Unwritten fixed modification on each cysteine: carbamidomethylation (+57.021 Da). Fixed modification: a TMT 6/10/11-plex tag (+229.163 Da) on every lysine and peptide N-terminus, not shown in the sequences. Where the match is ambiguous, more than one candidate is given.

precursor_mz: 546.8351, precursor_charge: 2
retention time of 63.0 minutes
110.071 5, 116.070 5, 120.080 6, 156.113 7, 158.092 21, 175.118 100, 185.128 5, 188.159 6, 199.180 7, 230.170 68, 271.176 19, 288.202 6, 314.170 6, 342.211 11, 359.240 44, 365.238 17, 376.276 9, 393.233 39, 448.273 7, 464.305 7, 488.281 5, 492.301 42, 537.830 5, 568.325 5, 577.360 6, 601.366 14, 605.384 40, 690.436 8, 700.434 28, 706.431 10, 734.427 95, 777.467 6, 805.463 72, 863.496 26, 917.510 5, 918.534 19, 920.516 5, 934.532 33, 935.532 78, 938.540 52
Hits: {"YVLEALR": "high"}
Explained intensity: 70%; Order not shown by the fragments: none
Assignments: y1 = 175.118, b4 = 734.427, b5 = 805.463, tag ion = 230.170, y3 = 359.240, b2 = 492.301, b3 = 605.384, b1 = 393.233, y6 = 700.434, y1-NH3 = 158.092, y2-NH3 = 271.176, a1 = 365.238, y5 = 601.366, y3-NH3 = 342.211, a4 = 706.431, a2 = 464.305, y2 = 288.202, int(LEA) = 314.170, a5 = 777.467, y4 = 488.281, precursor-H2O^2 = 537.830, int(AL) = 185.128

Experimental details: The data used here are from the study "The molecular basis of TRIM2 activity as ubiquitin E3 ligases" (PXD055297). Species listed for the study: Homo sapiens and Mus musculus. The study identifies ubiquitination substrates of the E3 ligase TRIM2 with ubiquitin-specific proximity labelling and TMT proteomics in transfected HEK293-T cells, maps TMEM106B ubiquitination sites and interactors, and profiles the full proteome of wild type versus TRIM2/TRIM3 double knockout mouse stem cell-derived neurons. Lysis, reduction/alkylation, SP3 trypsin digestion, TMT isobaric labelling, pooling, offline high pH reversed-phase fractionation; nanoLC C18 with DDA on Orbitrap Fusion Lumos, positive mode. Sample conditions: method: TMT isobaric labelling, high pH reversed-phase fractionation, nanoLC-MS/MS DDA; fraction: fraction 3. Digestion enzyme: trypsin. Fragmentation was carried out by HCD.